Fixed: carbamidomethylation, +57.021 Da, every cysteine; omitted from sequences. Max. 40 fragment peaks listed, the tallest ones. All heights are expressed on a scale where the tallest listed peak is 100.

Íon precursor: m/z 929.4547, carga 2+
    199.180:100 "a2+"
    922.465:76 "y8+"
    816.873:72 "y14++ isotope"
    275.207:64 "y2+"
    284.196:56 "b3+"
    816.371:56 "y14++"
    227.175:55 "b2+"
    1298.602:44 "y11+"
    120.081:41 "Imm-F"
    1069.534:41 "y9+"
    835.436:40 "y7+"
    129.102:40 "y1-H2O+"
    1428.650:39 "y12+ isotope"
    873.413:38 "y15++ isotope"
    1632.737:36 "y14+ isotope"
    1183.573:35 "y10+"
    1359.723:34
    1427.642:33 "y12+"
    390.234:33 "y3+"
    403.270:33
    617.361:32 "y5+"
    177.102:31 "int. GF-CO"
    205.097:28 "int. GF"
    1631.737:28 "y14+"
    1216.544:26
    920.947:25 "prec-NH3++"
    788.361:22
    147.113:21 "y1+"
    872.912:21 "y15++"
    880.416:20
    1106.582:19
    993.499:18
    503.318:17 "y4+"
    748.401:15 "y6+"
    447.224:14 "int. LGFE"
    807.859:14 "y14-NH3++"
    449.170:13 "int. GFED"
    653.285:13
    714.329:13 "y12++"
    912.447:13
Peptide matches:
  LLGFEDNFSSMNLDKK, 0.99
Mods: none
Calculated mass: 1856.8978 Da
Precursor mass error: -1.6 ppm
Source protein: Inositol polyphosphate 5-phosphatase OCRL (OCRL, Q01968)
Position in protein: 148-163
Organism: Homo sapiens
Order not fixed by the main ion series: none

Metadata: Taxonomy: Homo sapiens. Peptide fragmentation: HCD.